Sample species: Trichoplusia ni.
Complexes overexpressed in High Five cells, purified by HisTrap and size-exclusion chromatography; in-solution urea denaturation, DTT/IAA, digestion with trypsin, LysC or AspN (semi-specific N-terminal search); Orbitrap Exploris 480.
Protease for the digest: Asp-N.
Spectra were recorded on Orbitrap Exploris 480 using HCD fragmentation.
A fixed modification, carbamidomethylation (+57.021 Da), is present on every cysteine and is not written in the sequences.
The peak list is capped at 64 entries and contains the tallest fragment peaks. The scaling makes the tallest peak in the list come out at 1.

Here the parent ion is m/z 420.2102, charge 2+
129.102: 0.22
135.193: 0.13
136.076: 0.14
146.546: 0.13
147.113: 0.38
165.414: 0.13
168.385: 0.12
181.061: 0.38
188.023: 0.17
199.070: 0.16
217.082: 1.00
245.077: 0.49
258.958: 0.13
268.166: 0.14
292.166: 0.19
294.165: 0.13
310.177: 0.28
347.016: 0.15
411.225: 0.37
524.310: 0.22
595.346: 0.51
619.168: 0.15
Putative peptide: DEAITYK (0.99)
Modifications: none
Share of listed intensity explained: 66%
Cleavages seen: 5 of 6
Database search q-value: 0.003
Precursor neutral mass: 838.406 Da
Cleavage: one end was not made by the enzyme
Order not shown by the fragments: D1-E2
Labelled peaks: 217.082 -> a2, 595.346 -> y5, 245.077 -> b2, 147.113 -> y1, 411.225 -> y3, 310.177 -> y2, 129.102 -> y1-H2O, 524.310 -> y4, 292.166 -> y2-H2O, 136.076 -> imm Y